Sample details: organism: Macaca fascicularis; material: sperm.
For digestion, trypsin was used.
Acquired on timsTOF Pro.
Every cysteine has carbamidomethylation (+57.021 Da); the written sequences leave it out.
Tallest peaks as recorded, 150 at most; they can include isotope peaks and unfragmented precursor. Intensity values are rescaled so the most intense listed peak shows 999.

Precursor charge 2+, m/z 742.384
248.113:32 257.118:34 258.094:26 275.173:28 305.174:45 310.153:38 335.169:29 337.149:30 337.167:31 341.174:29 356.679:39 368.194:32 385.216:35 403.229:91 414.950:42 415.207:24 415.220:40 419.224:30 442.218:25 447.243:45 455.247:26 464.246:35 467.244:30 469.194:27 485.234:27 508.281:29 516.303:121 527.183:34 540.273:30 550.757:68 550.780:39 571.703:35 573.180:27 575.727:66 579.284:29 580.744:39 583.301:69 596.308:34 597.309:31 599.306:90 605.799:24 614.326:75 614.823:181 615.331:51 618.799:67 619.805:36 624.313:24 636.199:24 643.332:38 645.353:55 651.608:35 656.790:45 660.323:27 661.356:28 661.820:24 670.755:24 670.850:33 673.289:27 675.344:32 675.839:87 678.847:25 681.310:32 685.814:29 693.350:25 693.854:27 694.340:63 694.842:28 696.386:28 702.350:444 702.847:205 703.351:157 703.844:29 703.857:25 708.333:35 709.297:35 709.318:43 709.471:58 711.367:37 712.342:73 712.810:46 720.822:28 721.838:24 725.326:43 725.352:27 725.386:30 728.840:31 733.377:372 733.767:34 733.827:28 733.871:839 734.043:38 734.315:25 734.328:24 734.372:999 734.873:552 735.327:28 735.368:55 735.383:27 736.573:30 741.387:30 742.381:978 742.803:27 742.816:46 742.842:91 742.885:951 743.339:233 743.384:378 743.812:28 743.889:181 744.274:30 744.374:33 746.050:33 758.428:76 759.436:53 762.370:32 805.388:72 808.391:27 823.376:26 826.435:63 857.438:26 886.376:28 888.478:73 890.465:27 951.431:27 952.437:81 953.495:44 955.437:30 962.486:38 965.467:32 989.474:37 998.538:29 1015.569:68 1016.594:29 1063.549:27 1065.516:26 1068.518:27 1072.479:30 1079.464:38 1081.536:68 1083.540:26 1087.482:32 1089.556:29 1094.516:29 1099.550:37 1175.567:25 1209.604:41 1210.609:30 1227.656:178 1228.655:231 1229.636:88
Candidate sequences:
#1 QQPDKELEIQQK, probability 0.99
Formula: C63H106N18O23; Calculated monoisotopic mass: 1482.7678 Da; Explained intensity: 32%; Precursor neutral mass: 1482.753 Da; Stretches of unproven order: P3-D4, K5-E6, Q11-K12
Peak assignments: 257.118 b2; 275.173 y2; 337.149 b3-NH3; 385.216 y3-H2O; 403.229 y3; 469.194 b4; 508.281 y8 2+; 516.303 y4; 579.284 b5-H2O; 583.301 int PDKEL; 596.308 b10-H2O 2+; 614.326 y10 2+; 645.353 y5; 660.323 b11-H2O 2+; 708.333 b6-H2O; 709.318 b6-NH3; 712.342 int PDKELE; 733.377 precursor-H2O 2+; 733.871 precursor-NH3 2+; 742.381 precursor 2+; 758.428 y6; 759.436 y6 isotope; 951.431 b8-NH3; 998.538 y8-NH3; 1015.569 y8; 1063.549 b9-H2O; 1081.536 b9; 1209.604 b10; 1210.609 b10 isotope; 1227.656 y10; 1228.655 y10 isotope